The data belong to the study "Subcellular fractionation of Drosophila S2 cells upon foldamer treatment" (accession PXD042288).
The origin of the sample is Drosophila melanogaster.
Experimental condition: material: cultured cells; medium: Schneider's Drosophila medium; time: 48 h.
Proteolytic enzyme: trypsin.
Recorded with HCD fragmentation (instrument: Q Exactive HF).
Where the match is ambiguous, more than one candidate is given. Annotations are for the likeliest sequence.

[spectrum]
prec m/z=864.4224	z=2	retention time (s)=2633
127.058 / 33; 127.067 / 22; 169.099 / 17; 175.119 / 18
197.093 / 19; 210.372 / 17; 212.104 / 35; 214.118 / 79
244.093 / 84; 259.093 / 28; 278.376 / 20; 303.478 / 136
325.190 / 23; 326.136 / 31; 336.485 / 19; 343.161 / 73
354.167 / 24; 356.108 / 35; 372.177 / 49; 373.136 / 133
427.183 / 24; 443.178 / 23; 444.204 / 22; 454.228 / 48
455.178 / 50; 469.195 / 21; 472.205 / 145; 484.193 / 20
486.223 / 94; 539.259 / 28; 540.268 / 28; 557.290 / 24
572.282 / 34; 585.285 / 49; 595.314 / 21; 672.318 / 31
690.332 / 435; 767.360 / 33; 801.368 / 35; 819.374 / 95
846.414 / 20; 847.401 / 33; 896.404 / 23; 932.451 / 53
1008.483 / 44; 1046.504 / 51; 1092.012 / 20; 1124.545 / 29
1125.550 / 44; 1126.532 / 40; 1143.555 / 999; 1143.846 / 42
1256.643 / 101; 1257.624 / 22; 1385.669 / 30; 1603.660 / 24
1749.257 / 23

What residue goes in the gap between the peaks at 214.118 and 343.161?
Peak-to-peak difference 129.043; matches glutamate (E), residue mass 129.043.

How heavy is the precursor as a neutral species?
From (m/z − 1.00728) × 2 we get 1726.830 Da.

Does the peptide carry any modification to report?
No, none.

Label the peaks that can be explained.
{"197.093": "b2-NH3+", "212.104": "int. PN", "214.118": "b2+", "244.093": "int. NE", "259.093": "int. EE", "325.190": "int. LPN", "326.136": "b3-NH3+", "343.161": "b3+", "354.167": "int. EEL-H2O", "372.177": "int. EEL", "373.136": "int. NEE", "443.178": "int. EPSE", "454.228": "int. ELPN", "455.178": "b4-NH3+", "472.205": "b4+", "486.223": "int. NEEL", "557.290": "a5+", "572.282": "y10++", "585.285": "b5+", "672.318": "y6-H2O+", "690.332": "y6+", "801.368": "y7-H2O+", "819.374": "y7+", "932.451": "y8+", "1046.504": "y9+", "1125.550": "y10-H2O+", "1126.532": "y10-NH3+", "1143.555": "y10+", "1256.643": "y11+", "1385.669": "y12+"}

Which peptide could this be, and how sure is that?
VNEELPNLEPSEETK (confident)

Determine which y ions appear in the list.
y6, y7, y8, y9, y10, y11 and y12.